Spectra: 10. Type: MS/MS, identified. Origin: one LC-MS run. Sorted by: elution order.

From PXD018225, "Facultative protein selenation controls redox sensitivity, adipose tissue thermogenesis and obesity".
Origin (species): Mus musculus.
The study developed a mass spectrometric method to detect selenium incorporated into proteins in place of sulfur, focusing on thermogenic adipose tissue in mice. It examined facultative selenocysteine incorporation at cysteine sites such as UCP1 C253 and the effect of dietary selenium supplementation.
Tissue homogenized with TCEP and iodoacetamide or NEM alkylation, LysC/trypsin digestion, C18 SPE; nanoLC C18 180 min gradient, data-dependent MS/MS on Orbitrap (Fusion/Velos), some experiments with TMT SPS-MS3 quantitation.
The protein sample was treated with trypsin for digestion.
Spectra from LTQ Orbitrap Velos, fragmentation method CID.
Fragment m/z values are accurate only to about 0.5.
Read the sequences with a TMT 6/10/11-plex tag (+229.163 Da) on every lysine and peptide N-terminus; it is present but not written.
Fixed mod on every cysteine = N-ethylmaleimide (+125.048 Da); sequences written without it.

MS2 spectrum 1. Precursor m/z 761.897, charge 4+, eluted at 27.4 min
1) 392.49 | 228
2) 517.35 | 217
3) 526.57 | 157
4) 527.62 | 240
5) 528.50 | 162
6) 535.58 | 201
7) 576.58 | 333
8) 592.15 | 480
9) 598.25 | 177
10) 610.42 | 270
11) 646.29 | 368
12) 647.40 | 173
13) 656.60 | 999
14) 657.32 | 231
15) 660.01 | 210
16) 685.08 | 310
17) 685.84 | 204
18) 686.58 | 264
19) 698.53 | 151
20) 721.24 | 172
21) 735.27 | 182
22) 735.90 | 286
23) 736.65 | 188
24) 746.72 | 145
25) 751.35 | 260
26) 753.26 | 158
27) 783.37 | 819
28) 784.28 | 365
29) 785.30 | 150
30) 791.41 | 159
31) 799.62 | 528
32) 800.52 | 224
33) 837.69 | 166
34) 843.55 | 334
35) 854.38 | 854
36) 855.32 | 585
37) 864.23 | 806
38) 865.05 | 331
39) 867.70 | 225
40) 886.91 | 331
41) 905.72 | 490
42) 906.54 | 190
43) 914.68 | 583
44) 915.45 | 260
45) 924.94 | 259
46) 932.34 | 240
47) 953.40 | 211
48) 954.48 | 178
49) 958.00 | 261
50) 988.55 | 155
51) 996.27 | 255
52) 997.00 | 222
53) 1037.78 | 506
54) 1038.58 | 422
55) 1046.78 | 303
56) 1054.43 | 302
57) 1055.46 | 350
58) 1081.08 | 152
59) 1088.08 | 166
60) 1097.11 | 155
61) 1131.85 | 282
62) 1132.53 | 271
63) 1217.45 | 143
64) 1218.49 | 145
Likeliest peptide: RPLTTSPSLEGTQETYTVAHEENVR
P(correct): 99%
Chemical formula: C127[13C]4H211N36[15N]O46 | Cleavages seen: 14 of 24 | Order taken from the database: R1-S8, E22-R25
Fragment annotation: [(517.35, "y4"), (535.58, "b8 2+"), (592.15, "b9 2+"), (646.29, "y5"), (647.40, "y5 isotope"), (656.60, "b10 2+"), (660.01, "y11 2+"), (685.08, "b11 2+"), (735.90, "b12 2+"), (783.37, "y6"), (784.28, "y6 isotope"), (799.62, "b13 2+"), (843.55, "b21 3+"), (854.38, "y7"), (855.32, "y7 isotope"), (864.23, "b14 2+"), (914.68, "b15 2+"), (932.34, "y16 2+"), (953.40, "y8"), (988.55, "y17 2+"), (996.27, "b16 2+"), (1046.78, "b17 2+"), (1054.43, "y9"), (1131.85, "b19 2+"), (1217.45, "y10")]

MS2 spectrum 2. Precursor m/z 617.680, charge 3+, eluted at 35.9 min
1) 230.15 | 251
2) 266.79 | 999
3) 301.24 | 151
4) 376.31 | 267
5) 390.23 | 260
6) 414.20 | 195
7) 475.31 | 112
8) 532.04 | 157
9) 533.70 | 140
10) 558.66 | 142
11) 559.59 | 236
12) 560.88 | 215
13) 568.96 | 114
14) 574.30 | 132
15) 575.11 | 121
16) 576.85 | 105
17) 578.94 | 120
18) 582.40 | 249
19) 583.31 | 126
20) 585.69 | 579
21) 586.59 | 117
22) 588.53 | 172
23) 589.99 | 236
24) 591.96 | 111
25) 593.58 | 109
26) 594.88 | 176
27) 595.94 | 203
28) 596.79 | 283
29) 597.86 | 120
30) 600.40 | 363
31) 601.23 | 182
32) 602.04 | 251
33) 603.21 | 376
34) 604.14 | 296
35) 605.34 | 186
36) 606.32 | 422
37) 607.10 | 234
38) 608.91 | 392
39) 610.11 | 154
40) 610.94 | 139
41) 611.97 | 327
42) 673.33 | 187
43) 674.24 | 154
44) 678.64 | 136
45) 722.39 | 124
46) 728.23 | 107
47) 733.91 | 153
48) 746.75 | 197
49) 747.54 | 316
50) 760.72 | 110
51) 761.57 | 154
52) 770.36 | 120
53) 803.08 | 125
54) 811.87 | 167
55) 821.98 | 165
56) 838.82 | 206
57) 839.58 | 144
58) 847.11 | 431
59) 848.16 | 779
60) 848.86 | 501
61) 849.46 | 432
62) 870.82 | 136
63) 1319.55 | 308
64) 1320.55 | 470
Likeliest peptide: EGWAPASYIDKR
P(correct): 95%
Chemical formula: C79[13C]8H133N19[15N]2O23 | Cleavages seen: 6 of 11 | Order taken from the database: E1-A4, A6-Y8
Fragment annotation: [(266.79, "y2 2+"), (574.30, "a3"), (589.99, "y8 2+"), (603.21, "b9 2+"), (611.97, "precursor-H2O 3+"), (673.33, "b4"), (760.72, "y4"), (770.36, "b5"), (838.82, "b11 2+"), (1319.55, "b10")]

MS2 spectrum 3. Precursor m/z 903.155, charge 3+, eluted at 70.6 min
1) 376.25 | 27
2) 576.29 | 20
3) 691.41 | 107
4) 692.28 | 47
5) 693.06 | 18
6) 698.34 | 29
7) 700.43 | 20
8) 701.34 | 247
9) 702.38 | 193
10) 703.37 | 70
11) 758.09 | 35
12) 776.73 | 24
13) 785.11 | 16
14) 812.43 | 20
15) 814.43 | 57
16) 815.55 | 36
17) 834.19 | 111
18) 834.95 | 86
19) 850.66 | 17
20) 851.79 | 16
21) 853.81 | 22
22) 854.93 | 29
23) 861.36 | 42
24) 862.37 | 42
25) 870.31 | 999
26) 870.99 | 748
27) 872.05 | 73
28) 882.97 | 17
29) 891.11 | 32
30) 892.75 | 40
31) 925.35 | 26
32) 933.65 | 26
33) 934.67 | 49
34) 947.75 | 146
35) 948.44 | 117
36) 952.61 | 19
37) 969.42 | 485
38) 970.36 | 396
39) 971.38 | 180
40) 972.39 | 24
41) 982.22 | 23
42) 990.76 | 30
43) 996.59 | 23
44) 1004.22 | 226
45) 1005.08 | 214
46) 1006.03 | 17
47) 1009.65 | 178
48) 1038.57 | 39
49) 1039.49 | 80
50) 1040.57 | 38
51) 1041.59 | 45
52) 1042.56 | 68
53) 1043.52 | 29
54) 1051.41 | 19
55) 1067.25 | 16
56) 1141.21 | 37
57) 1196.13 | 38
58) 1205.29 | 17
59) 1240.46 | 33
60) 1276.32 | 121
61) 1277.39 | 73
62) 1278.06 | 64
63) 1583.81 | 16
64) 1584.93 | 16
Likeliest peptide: AQFDYDPQKDNLIPCK
P(correct): 99%
Chemical formula: C114[13C]12H194N25[15N]3O35S | Cleavages seen: 9 of 15 | Order taken from the database: A1-F3, Y5-D6, P7-K9, P14-C15
Fragment annotation: [(376.25, "y1"), (576.29, "b3"), (691.41, "b4"), (692.28, "b4 isotope"), (701.34, "y3"), (776.73, "b9 2+"), (814.43, "y4"), (815.55, "y4 isotope"), (834.19, "b10 2+"), (870.31, "y10 2+"), (891.11, "b11 2+"), (947.75, "b12 2+"), (969.42, "b6"), (1004.22, "b13 2+"), (1038.57, "a7"), (1041.59, "y6")]

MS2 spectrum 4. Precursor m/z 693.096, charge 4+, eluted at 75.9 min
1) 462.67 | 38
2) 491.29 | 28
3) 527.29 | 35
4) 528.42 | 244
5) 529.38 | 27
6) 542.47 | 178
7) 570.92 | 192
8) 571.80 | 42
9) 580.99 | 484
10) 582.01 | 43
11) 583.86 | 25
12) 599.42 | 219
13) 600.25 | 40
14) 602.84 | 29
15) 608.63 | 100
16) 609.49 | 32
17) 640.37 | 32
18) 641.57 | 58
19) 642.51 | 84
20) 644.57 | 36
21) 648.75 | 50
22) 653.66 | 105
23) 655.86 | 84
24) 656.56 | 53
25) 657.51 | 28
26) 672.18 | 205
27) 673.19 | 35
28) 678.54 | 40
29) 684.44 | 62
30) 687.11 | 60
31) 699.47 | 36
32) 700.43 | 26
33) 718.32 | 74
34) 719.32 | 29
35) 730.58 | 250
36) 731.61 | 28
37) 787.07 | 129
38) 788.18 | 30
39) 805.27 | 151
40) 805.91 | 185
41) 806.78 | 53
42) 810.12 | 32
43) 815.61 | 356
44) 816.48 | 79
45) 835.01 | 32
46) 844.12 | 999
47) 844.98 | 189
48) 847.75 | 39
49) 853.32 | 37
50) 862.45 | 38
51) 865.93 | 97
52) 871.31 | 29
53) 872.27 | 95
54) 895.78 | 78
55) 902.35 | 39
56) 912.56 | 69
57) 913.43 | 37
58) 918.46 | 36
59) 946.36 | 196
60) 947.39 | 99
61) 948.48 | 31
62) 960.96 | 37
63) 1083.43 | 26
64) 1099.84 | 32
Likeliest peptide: IFCCHGGLSPDLQSMEQIRR
P(correct): 99%
Chemical formula: C116[13C]4H190N33[15N]O35S3 | Cleavages seen: 8 of 19 | Order taken from the database: I1-C3, S9-D11, L12-R19
Fragment annotation: [(542.47, "b5 2+"), (570.92, "b6 2+"), (580.99, "y9 2+"), (599.42, "b7 2+"), (655.86, "b8 2+"), (718.32, "b3"), (719.32, "b3 isotope"), (730.58, "y12 2+"), (787.07, "y13 2+"), (805.27, "b11 2+"), (815.61, "y14 2+"), (844.12, "y15 2+"), (865.93, "b19 3+"), (912.56, "y16 2+"), (946.36, "b4"), (947.39, "b4 isotope"), (1083.43, "b5")]

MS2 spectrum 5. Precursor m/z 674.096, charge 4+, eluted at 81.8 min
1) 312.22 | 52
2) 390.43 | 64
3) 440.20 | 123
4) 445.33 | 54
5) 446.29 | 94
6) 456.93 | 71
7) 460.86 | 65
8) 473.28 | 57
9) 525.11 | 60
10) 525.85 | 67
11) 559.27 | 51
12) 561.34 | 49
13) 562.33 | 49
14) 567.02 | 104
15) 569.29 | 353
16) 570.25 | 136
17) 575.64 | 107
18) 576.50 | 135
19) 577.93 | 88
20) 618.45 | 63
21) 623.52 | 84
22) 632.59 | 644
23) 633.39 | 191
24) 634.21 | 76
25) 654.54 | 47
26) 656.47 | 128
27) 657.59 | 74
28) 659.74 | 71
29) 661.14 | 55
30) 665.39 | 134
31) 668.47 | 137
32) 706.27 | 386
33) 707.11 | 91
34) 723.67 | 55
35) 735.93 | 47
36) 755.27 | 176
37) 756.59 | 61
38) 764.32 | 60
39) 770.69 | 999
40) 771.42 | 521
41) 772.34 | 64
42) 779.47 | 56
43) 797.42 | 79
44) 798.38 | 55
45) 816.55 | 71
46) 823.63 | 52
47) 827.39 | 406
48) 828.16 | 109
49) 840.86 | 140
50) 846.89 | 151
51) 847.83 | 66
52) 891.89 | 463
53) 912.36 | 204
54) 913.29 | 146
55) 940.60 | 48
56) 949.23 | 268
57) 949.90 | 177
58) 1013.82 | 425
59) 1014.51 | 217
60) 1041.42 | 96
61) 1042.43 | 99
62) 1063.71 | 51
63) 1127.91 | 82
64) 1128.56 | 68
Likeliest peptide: SDMKETIFELEDEVEQHR
P(correct): 99%
Chemical formula: C110[13C]8H187N27[15N]2O40S | Cleavages seen: 11 of 17 | Order taken from the database: S1-K4, E5-I7, H17-R18
Fragment annotation: [(312.22, "y2"), (440.20, "y3"), (460.86, "b4 2+"), (569.29, "y4"), (570.25, "y4 isotope"), (577.93, "y9 2+"), (632.59, "b7 2+"), (668.47, "y5"), (706.27, "b8 2+"), (770.69, "b9 2+"), (779.47, "y6-H2O"), (797.42, "y6"), (827.39, "b10 2+"), (891.89, "b11 2+"), (912.36, "y7"), (913.29, "y7 isotope"), (949.23, "b12 2+"), (1013.82, "b13 2+"), (1041.42, "y8"), (1127.91, "b15 2+")]

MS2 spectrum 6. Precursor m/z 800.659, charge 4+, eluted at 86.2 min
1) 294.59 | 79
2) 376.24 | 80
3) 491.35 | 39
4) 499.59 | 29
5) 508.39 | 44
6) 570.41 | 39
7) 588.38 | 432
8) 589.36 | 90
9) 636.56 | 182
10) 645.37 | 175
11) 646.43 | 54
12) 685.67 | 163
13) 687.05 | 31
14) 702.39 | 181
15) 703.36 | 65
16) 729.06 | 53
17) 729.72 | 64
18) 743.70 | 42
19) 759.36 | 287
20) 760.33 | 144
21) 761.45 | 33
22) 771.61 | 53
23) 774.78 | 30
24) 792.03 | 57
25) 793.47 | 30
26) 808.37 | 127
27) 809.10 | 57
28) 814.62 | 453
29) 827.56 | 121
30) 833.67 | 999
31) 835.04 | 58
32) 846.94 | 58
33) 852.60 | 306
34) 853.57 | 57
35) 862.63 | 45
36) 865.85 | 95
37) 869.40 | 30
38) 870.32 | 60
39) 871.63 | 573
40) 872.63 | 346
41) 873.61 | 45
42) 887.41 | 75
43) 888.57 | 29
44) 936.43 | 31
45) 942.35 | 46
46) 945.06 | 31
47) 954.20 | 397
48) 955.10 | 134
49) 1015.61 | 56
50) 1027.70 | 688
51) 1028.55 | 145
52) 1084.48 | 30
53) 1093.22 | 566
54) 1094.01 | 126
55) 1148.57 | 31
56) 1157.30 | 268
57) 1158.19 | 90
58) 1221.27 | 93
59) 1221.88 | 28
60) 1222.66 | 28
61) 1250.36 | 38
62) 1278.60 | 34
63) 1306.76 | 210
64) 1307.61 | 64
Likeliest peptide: TKIDCDNLEQYFMQQGGGPDK
P(correct): 99%
Chemical formula: C131[13C]12H222N31[15N]3O44S2 | Cleavages seen: 12 of 20 | Order taken from the database: T1-E9
Fragment annotation: [(376.24, "y1"), (491.35, "y2"), (508.39, "y8 2+"), (570.41, "y3-H2O"), (588.38, "y3"), (589.36, "y3 isotope"), (645.37, "y4"), (646.43, "y4 isotope"), (702.39, "y5"), (703.36, "y5 isotope"), (729.06, "y11 2+"), (759.36, "y6"), (760.33, "y6 isotope"), (808.37, "b9 2+"), (869.40, "y7-H2O"), (887.41, "y7"), (888.57, "y7 isotope"), (954.20, "b11 2+"), (1015.61, "y8"), (1027.70, "b12 2+"), (1093.22, "b13 2+"), (1157.30, "b14 2+"), (1221.27, "b15 2+"), (1306.76, "b18 2+")]

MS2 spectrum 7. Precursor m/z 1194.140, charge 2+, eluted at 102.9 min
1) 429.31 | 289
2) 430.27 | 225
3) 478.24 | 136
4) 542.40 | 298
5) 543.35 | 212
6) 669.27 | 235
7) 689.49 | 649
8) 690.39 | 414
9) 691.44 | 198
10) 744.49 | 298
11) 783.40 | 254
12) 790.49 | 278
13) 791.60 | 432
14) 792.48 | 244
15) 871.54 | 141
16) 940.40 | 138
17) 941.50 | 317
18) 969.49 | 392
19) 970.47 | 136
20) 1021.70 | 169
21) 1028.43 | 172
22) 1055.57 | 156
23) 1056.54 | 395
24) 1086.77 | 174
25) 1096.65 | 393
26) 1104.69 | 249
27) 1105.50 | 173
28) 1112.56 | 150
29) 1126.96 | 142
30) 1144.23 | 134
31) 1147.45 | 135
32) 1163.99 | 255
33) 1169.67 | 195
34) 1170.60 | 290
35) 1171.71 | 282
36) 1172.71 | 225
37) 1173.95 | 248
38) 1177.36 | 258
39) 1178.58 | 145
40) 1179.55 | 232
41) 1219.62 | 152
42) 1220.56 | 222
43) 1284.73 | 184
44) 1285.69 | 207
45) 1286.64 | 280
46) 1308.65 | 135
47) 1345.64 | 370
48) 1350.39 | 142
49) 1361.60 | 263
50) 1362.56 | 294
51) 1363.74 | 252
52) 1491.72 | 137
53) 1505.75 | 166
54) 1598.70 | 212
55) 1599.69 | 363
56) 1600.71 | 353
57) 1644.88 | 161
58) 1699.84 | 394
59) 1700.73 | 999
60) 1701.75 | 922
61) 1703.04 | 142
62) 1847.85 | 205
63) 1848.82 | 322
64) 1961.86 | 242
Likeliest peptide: AQIFPMADDYTDSLITK
P(correct): 90%
Chemical formula: C102[13C]8H173N21[15N]2O33S | Cleavages seen: 6 of 16 | Order taken from the database: A1-Q2, P5-D8, Y10-D12, S13-K17
Fragment annotation: [(429.31, "b2"), (542.40, "b3"), (689.49, "b4"), (790.49, "y5"), (1169.67, "y8"), (1284.73, "y9")]

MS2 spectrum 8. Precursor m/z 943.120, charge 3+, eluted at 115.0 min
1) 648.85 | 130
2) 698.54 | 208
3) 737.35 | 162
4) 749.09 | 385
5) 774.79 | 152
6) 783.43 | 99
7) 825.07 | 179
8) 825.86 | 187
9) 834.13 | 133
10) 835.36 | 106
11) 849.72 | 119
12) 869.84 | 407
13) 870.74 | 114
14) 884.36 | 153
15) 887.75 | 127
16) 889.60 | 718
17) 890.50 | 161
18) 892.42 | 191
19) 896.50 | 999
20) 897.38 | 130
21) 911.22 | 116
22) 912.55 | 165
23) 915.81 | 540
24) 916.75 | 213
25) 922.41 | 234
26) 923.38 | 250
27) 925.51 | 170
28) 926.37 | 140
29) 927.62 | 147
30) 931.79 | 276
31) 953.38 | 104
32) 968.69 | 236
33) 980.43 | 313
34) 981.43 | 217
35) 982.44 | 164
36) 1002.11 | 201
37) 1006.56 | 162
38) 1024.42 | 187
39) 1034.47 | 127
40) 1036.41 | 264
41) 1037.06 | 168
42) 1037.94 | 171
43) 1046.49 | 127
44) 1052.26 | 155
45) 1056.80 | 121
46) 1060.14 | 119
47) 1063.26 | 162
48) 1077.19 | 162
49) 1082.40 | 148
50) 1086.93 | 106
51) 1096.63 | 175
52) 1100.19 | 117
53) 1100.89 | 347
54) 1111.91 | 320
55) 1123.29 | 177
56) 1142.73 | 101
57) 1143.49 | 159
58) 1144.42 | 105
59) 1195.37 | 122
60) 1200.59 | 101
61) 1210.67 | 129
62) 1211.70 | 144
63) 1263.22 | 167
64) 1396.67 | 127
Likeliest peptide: LVTSPCCIVTSTYGWTANM(+15.99)ER
P(correct): 90%
Chemical formula: C120[13C]4H192N29[15N]O39S3 | Cleavages seen: 6 of 20 | Order taken from the database: L1-T10, S11-T12, A17-R21
Fragment annotation: [(737.35, "y6"), (749.09, "b10 2+"), (915.81, "b13-H2O 2+"), (923.38, "y7"), (980.43, "y8"), (981.43, "y8 isotope"), (1096.63, "b16 2+"), (1143.49, "y9"), (1144.42, "y9 isotope")]

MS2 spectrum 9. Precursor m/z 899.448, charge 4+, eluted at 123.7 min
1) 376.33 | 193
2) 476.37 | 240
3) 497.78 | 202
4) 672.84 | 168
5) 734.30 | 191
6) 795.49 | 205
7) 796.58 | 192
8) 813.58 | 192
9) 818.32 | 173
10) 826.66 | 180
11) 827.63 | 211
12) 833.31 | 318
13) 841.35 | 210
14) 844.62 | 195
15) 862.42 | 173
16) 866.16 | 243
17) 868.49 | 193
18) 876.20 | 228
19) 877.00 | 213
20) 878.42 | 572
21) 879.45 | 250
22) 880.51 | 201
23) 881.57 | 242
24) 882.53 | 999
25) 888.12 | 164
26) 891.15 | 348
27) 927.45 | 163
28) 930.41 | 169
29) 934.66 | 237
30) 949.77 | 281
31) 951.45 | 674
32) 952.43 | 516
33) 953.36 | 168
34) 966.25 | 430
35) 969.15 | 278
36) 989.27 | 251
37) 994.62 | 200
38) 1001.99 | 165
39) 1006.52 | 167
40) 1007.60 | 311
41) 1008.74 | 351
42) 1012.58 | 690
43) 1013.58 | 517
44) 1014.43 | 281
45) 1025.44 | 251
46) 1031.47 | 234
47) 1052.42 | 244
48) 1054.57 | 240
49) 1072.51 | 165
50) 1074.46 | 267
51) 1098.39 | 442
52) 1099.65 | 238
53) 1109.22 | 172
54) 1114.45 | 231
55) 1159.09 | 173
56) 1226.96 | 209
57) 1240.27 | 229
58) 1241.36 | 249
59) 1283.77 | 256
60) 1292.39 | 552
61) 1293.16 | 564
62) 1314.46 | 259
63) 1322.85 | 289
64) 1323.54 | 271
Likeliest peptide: QGANIVSLPECFNSPYGTTYFPDYAEK
P(correct): 90%
Chemical formula: C159[13C]8H242N34[15N]2O50S | Cleavages seen: 6 of 26 | Order taken from the database: Q1-L8, P9-N13, P15-Y20, P22-E26
Fragment annotation: [(376.33, "y1"), (476.37, "y6 2+"), (795.49, "b6-NH3"), (891.15, "y13 2+"), (934.66, "y14 2+"), (951.45, "y6"), (952.43, "y6 isotope"), (994.62, "b8-H2O"), (1012.58, "b8"), (1013.58, "b8 isotope"), (1098.39, "y7"), (1240.27, "b20-H2O 2+"), (1292.39, "y19 2+"), (1322.85, "b21 2+")]

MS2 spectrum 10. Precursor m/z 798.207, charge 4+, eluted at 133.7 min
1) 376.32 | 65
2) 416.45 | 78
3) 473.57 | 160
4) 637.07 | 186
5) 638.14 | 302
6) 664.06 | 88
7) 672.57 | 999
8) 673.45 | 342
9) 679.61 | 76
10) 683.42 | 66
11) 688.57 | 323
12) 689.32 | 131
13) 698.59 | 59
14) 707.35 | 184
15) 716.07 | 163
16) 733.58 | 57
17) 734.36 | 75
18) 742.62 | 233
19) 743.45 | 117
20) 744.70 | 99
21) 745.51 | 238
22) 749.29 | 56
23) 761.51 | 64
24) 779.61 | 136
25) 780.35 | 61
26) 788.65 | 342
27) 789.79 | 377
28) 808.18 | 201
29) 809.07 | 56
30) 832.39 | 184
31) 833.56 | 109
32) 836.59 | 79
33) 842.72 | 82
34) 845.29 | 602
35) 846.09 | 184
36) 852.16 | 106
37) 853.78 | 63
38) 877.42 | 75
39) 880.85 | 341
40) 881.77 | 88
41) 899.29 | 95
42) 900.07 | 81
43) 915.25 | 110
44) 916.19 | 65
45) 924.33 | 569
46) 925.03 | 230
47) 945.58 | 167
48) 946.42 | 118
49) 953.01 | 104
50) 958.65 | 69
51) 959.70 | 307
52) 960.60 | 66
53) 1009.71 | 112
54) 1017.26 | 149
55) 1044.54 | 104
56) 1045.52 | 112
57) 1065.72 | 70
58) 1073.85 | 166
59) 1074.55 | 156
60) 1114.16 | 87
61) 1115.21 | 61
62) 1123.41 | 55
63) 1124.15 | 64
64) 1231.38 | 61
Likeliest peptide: FGGIDILVNNASAISLTNTLDTPTKR
P(correct): 99%
Chemical formula: C135[13C]8H239N35[15N]2O44 | Cleavages seen: 10 of 25 | Order taken from the database: F1-I6, S15-L16, N18-R26
Fragment annotation: [(638.14, "y9 2+"), (688.57, "y10 2+"), (716.07, "b12 2+ or y18 3+"), (742.62, "b13-H2O 2+"), (749.29, "y19 3+"), (788.65, "y12 2+"), (808.18, "b14 2+"), (832.39, "b6"), (833.56, "b6 isotope"), (842.72, "b15-H2O 2+"), (845.29, "y13 2+"), (880.85, "y14 2+"), (899.29, "b16-H2O 2+"), (915.25, "y15-H2O 2+"), (924.33, "y15 2+"), (945.58, "b7"), (958.65, "b17 2+"), (959.70, "y16 2+"), (1044.54, "b8"), (1073.85, "y18 2+"), (1123.41, "y19 2+")]